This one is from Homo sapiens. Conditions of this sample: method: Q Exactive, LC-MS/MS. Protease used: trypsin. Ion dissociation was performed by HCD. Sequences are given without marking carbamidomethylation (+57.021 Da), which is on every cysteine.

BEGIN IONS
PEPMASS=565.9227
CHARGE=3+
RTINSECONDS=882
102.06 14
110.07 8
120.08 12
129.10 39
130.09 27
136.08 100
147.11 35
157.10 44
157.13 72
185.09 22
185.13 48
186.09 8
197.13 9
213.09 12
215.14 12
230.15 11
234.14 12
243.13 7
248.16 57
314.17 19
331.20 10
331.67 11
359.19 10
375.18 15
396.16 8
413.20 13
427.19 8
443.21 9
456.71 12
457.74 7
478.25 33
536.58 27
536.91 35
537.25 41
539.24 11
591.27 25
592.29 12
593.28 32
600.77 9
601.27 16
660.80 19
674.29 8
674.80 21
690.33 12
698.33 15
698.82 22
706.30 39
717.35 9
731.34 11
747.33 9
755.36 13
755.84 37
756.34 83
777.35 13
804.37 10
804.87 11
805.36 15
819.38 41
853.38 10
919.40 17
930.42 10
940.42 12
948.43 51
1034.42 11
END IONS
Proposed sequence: SPDGRTYYYN[Deamidated]TETK
Estimated probability: 0.98
Mods: deamidation on N10
Elemental formula: C74H106N18O28
Precursor mass error: +2.3 ppm
Bonds covered: 9 of 13
Source protein: Pre-mRNA-processing factor 40 homolog A (PRPF40A, O75400)
Neutral mass: 1694.746 Da
Annotated peaks:
102.06  imm. E
129.10  y1-H2O
130.09  y1-NH3
136.08  imm. Y
147.11  y1
157.10  a2
185.09  b2
230.15  y2-H2O
248.16  y2
359.19  y3-H2O
478.25  y4
536.91  y13^3+
537.25  y13^3+ M+1
593.28  y5
698.82  y11^2+
747.33  y12-H2O^2+
756.34  y6
777.35  b7
804.87  y13^2+
805.36  y13^2+ M+1
919.40  y7
940.42  b8